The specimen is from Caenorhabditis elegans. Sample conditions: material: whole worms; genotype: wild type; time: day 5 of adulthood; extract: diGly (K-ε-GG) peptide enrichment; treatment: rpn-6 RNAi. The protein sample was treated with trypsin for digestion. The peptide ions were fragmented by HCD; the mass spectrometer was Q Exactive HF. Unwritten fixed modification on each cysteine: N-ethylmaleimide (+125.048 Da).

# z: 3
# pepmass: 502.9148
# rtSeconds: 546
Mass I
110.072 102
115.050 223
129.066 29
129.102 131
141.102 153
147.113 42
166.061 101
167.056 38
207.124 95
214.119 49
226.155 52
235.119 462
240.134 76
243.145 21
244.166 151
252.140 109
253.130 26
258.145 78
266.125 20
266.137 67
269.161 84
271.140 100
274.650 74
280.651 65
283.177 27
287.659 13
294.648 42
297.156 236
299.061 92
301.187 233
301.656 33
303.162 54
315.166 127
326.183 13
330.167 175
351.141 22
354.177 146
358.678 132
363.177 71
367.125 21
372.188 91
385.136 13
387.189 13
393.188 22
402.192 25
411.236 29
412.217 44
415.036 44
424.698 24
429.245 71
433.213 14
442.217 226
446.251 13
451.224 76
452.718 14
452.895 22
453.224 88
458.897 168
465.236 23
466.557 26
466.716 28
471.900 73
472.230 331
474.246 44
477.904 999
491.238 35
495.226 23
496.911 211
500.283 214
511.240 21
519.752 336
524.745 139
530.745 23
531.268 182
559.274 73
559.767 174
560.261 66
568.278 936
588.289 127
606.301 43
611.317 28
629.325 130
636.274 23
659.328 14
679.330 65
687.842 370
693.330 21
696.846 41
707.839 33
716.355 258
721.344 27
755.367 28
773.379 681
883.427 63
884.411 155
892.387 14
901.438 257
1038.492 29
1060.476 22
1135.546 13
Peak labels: 147.11: y1; 244.17: y2; 301.19: y3; 429.25: y4; 500.28: y5; 629.33: y6; 315.17: y6++; 716.36: y7; 773.38: y8; 387.19: y8++; 901.44: y9; 451.22: y9++; 1038.49: y10; 519.75: y10++; 1135.55: y11; 568.28: y11++; 372.19: b2; 606.30: b4; 129.10: y1-H2O; 226.16: y2-H2O; 283.18: y3-H2O; 411.24: y4-H2O; 412.22: y4-NH3; 611.32: y6-H2O; 755.37: y8-H2O; 883.43: y9-H2O; 884.41: y9-NH3; 442.22: y9-H2O++; 511.24: y10-NH3++; 559.27: y11-H2O++; 559.77: y11-NH3++; 354.18: b2-H2O; 588.29: b4-H2O; 294.65: b4-H2O++; 495.23: b8-H2O++; 1060.48: b9-H2O; 530.75: b9-H2O++; 496.91: precursor-H2O+++; 207.12: PH-CO internal; 235.12: PH internal; 266.13: HQ internal; 363.18: PHQ internal; 636.27: PHQGSE internal; 110.07: imm(H)
Top candidate: EK[+114.0429]PHQGSEAQGPK 99%
Modifications: a diglycine remnant of ubiquitin on K2
Formula: C62H99N21O23
Calculated mass: 1505.7223 Da
Intensity explained: 55%
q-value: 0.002
Source protein: Coiled-coil domain-containing protein 86 (CELE_F53B2.8, Q95QF1)
Order taken from the database: E1-K2